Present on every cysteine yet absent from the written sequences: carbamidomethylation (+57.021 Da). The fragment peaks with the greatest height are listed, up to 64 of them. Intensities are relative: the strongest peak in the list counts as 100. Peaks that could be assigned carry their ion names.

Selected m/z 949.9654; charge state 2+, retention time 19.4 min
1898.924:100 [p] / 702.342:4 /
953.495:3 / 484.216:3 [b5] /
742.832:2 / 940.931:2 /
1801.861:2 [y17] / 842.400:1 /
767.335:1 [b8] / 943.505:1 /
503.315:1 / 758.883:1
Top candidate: PPAMSPDAPDYVQNVLGK
Confidence in the match: tentative
Precursor neutral mass: 1897.916 Da

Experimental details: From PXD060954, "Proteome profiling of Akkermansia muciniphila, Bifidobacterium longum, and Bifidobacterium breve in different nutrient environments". The sample is from Akkermansia muciniphila ATCC BAA-835. Recorded for this sample: strain: ATCC BAA-835; treatment: monoculture; medium: BHI base medium; material: cell pellet; time: 24 h. Digestion enzyme: trypsin. Spectra from timsTOF Pro.